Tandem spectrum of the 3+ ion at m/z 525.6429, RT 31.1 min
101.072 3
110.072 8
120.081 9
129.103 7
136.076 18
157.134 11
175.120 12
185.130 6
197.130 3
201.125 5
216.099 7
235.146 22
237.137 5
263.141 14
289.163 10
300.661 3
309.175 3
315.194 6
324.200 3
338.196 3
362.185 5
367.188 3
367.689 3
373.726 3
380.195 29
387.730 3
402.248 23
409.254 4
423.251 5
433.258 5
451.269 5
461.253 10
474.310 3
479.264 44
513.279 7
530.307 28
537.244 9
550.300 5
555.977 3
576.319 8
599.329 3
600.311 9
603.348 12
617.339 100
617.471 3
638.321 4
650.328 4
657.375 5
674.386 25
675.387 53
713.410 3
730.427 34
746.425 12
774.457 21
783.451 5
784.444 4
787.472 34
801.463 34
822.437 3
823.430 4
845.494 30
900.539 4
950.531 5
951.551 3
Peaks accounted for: 175.120 y1 +R, 289.163 y2 +N, 402.248 y3 +L, 530.307 y4 +Q, 617.339 y5 +S, 309.175 y5++, 730.427 y6 +L, 801.463 y7 +A, 900.539 y8 +V, 380.195 b3 +ELH, 479.264 b4 +V, 576.319 b5 +P, 675.387 b6 +V, 338.196 b6++, 774.457 b7 +V, 387.730 b7++, 845.494 b8 +A, 423.251 b8++, 513.279 y4-NH3, 599.329 y5-H2O, 600.311 y5-NH3, 300.661 y5-NH3++, 783.451 y7-H2O, 784.444 y7-NH3, 362.185 b3-H2O, 461.253 b4-H2O, 657.375 b6-H2O, 451.269 a4, 157.134 internal AL-CO, 185.130 internal AL, 197.130 internal VP, 201.125 internal LS, 216.099 internal SQ, 237.137 internal HV, 433.258 internal HVPV, 101.072 imm Q, 110.072 imm H
Assignment: ELHVPVVALSQLNR, probability 99%
Modifications: none; Theoretical neutral mass: 1573.8940 Da; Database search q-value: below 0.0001; From protein: Replicative DNA helicase (C3Y92_12510, A0A4V0YQZ3); Precursor neutral mass: 1573.907 Da; Residues the ladder does not order: E1-H3
Probable second peptide in the scan: VYLAEVLSR (2+), giving 263.141 b2, 603.348 y5, 674.386 y6, 787.472 y7, 950.531 y8

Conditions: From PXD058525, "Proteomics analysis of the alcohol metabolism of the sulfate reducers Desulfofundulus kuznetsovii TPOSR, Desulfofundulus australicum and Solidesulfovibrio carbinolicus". Proteolysis: trypsin. Mass spectrometer: Orbitrap Exploris 480. Fragmentation method: HCD.